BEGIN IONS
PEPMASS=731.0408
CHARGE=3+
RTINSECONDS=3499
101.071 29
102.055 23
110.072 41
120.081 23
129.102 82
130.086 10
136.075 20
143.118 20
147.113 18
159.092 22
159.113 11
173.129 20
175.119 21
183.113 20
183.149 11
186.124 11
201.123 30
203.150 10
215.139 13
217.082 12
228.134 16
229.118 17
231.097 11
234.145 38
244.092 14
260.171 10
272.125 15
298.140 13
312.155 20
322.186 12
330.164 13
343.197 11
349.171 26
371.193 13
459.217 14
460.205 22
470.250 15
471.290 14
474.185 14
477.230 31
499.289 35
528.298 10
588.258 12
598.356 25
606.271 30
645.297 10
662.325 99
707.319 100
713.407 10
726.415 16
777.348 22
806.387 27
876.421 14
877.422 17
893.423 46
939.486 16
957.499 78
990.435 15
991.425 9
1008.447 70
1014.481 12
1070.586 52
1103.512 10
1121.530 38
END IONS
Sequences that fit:
1. KVDGVVQSSGILDSVTEQDSK, near certain, 99%
Mods: none | Elemental formula: C91H155N25O37 | Theoretical neutral mass: 2190.1016 Da | Backbone bonds with an ion: 15 of 20 | Peptide ends: one end was not made by the enzyme | Order not fixed by the main ion series: K1-D3, G4-V5, S8-G10
Labelled peaks:
Q immonium: 101.07
E immonium: 102.06
y1-H2O: 129.10
y1-NH3: 130.09
y1: 147.11
internal-VT-CO: 173.13
internal-VT-H2O: 183.11
internal-VT: 201.12
internal-VQ: 228.13
internal-LD: 229.12
internal-TE: 231.10
y2: 234.15
internal-QD: 244.09
internal-VDG: 272.13
internal-VTE-H2O: 312.16
internal-VTE: 330.16
b3: 343.20
y3: 349.17
internal-VDGV: 371.19
y4-H2O: 459.22
y4-NH3: 460.21
b10-H2O++: 470.25
a5: 471.29
internal-TEQD: 474.19
y4: 477.23
b5: 499.29
y5-H2O: 588.26
b6: 598.36
y5: 606.27
y6: 707.32
b7: 726.42
y7: 806.39
y8: 893.42
b10-H2O: 939.49
b10: 957.50
y9-H2O: 990.44
y9-NH3: 991.43
y9: 1008.45
b11: 1070.59
y10-H2O: 1103.51
y10: 1121.53

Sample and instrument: The biological source of the sample is Sus scrofa domesticus. Experimental condition: strain: primary endometrial cells; material: extracellular vesicles from cell culture medium; medium: DMEM without fetal bovine serum. Digestion: trypsin. The measurements were made on Q Exactive.